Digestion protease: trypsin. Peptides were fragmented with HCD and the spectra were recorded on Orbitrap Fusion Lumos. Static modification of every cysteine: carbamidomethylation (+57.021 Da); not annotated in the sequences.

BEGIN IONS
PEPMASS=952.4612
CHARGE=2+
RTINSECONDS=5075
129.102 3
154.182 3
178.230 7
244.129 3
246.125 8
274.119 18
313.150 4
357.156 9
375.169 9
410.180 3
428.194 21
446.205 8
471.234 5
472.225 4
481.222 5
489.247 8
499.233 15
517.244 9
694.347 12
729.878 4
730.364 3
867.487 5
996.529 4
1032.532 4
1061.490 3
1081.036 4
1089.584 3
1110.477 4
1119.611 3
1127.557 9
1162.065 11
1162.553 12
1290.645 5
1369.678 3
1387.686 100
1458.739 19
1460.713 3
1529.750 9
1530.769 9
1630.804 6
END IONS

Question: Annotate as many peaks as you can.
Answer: [(129.102, "y1-H2O"), (244.129, "internal TAA"), (246.125, "a2"), (274.119, "b2"), (357.156, "b3-H2O"), (375.169, "b3"), (428.194, "b4-H2O"), (446.205, "b4"), (489.247, "a5"), (499.233, "b5-H2O"), (517.244, "b5"), (694.347, "y11^2"), (867.487, "y7"), (996.529, "y8"), (1127.557, "y9"), (1290.645, "y10"), (1369.678, "y11-H2O"), (1387.686, "y11"), (1458.739, "y12"), (1529.750, "y13"), (1630.804, "y14")]

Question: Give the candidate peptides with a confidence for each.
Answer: SWTAAPYMEYETLTLK (secure)

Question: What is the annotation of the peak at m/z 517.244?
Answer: The signal at m/z 517.244 is annotated b5: the first 5 residues (SWTAA), charge 1+.

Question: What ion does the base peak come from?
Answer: m/z 1387.686 is y11: the last 11 residues (PYMEYETLTLK), charge 1+.